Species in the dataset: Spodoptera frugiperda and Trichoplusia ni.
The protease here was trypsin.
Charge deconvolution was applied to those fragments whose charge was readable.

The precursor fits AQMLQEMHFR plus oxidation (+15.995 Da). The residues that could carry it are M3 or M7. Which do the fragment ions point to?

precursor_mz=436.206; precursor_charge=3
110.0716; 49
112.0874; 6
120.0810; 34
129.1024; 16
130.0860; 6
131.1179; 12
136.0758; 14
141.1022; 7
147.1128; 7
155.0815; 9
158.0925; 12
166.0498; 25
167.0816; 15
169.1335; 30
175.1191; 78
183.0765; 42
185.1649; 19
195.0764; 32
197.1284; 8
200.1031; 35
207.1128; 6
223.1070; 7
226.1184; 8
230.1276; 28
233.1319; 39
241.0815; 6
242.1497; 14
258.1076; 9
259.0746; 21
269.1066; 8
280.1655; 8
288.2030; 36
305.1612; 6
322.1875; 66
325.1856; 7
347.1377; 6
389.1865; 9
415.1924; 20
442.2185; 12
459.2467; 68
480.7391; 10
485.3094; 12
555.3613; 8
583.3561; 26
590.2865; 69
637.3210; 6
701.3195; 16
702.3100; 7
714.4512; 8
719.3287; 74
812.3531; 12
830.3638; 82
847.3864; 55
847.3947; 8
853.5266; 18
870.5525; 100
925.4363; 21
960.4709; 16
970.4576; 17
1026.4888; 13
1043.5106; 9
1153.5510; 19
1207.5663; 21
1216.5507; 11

The fragment evidence, y4 at 590.2865, y5 at 719.3287 and y6 at 847.3864, agrees with M3 but not with M7. So it is M3: AQM(ox)LQEMHFR.

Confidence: 99%
Identified fragments:
175.1191 y1
719.3287 y5
590.2865 y4
459.2467 y3
322.1875 y2
847.3864 y6
110.0716 imm(H)
183.0765 b2-NH3
200.1031 b2
120.0810 imm(F)
230.1276 y3^2+
415.1924 y6-H2O^2+
701.3195 y5-H2O
960.4709 y7
242.1497 internal-LQ
158.0925 y1-NH3
480.7391 y7^2+
389.1865 internal-QM(ox)L
1043.5106 y8-CH4SO
258.1076 internal-QE
269.1066 internal-MH
112.0874 imm(R-NH3)
347.1377 b3
305.1612 y2-NH3